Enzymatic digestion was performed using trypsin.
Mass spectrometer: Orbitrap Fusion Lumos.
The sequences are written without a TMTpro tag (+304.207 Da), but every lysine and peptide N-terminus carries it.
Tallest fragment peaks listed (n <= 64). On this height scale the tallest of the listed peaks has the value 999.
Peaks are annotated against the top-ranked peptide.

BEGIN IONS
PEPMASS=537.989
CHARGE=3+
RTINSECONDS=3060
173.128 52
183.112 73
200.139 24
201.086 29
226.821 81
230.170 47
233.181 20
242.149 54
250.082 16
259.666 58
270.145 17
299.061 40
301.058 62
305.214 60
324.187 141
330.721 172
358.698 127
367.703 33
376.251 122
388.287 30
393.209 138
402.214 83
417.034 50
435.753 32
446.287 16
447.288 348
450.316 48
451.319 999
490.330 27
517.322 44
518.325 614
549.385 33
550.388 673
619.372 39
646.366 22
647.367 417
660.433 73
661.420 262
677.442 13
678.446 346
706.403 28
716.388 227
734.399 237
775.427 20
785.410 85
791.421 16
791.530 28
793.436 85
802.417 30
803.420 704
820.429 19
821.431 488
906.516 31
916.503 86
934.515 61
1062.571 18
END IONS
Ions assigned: y1 +K 451.319; y2 +V 550.388; y3 +Q 678.446; y4 +I 791.530; b1 +A 376.251; b2 +A 447.288; b3 +A 518.325; b4 +E 647.367; b5 +S 734.399; b6 +S 821.431; b7 +I 934.515; b8 +Q 1062.571; y3-H2O 660.433; y3-NH3 661.420; b5-H2O 716.388; b6-H2O 803.420; b7-H2O 916.503; a3 490.330; a4 619.372; a5 706.403; a6 793.436; a7 906.516; internal AE 201.086; internal IQ 242.149; cleaved tag 305.214
Top hit: AAAESSIQVK 99%
Modified residues: only the fixed ones
Formula: C58[13C]14H124N14[15N]4O22
Monoisotopic mass: 1610.9489 Da
Bonds covered: 9 of 9
Residues the ladder does not order: none